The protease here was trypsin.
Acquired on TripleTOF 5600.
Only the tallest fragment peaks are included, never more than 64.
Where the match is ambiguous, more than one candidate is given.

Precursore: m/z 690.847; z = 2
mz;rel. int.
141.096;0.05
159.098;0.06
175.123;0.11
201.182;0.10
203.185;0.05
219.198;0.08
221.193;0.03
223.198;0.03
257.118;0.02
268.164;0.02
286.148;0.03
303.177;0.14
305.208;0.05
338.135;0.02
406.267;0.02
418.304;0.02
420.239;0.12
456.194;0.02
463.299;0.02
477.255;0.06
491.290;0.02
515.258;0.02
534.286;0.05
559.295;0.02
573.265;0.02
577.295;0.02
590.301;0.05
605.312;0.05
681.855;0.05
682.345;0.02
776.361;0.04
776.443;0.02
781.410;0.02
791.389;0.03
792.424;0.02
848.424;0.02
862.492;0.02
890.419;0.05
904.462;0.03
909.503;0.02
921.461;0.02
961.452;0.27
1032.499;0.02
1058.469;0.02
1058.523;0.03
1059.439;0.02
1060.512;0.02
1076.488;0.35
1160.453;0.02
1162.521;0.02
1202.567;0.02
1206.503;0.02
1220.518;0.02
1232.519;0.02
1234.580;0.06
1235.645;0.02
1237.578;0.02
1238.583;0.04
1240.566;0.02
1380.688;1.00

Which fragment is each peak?
1380.688 is p, 961.452 is y9, 303.177 is y2, 420.239 is b1, 477.255 is b2, 534.286 is b3, 590.301 is y5, 605.312 is b4, 776.361 is y6, 286.148 is y2-NH3, 791.389 is b5, 515.258 is y4-H2O, 573.265 is y5-NH3, 848.424 is b6, 1060.512 is b8-H2O

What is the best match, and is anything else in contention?
[iTRAQ8plex]-DGGAWGTEQR
Certainty: very high

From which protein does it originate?
Galectin-1 (LGALS1, P09382), residues 65 to 74.

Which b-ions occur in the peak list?
b1, b2, b3, b4, b5 and b6.

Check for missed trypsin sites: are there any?
None.